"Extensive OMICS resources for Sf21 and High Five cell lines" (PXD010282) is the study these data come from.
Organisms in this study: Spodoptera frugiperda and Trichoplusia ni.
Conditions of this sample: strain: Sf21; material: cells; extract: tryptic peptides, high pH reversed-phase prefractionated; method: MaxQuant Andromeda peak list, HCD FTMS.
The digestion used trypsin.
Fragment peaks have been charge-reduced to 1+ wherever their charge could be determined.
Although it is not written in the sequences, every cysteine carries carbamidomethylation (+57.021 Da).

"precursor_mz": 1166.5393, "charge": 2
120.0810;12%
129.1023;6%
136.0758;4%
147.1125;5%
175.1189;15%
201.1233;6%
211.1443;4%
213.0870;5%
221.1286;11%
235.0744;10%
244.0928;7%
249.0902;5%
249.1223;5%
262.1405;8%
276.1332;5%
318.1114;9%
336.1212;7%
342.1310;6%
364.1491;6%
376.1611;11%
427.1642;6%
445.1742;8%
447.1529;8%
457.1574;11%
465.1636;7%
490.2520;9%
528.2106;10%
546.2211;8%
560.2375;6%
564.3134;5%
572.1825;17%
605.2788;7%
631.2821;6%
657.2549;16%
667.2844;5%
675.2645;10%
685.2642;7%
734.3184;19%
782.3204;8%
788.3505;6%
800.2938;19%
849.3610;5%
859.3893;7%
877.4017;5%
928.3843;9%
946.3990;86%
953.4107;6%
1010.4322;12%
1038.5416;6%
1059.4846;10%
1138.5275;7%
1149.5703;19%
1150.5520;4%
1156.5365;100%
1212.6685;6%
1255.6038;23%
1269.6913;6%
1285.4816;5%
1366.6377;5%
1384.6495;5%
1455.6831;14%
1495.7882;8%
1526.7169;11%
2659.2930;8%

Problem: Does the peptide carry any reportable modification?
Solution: Modified: yes (oxidation on M4).

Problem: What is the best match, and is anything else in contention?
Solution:
#1 EVSM[Oxidation]TELAAEVPLPDEDDLDK, probability 99%

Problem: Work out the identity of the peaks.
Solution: y1 147.1125, y2 262.1405, y4 490.2520, y5 605.2788, y6 734.3184, y8 946.3990, y9 1059.4846, y10 1156.5365, y11 1255.6038, y12 1384.6495, y13 1455.6831, y14 1526.7169, b8 877.4017, y1-H2O 129.1023, y8-H2O 928.3843, y10-H2O 1138.5275, y12-H2O 1366.6377, b4-H2O 445.1742, b5-H2O 546.2211, b6-H2O 675.2645, b7-H2O 788.3505, b8-H2O 859.3893, a2 201.1233, internal-PL 211.1443, internal-PD 213.0870, internal-SM[Oxidation] 235.0744, internal-M[Oxidation]T 249.0902, internal-SM[Oxidation]T-H2O 318.1114, internal-SM[Oxidation]T 336.1212, internal-PDE 342.1310, internal-PDED 457.1574, internal-SM[Oxidation]TE 465.1636, internal-PDEDD 572.1825, internal-PDEDDL 685.2642

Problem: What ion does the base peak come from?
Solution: The identity of the m/z 1156.5365 peak is y10: the last 10 residues (PLPDEDDLDK), charge 1+.

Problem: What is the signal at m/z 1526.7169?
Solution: That's y14 at m/z 1526.7169, in other words the last 14 residues (AAEVPLPDEDDLDK), charge 1+.

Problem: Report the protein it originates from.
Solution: Uncharacterized protein LOC118275337 (LOC118275337, A0A9R0DDE1, Spodoptera frugiperda), residues 674 to 694; number of other genes with the same peptide: 1.

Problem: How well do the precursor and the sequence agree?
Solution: The mass error is -1.5 ppm, as the calculated m/z is 1166.5411.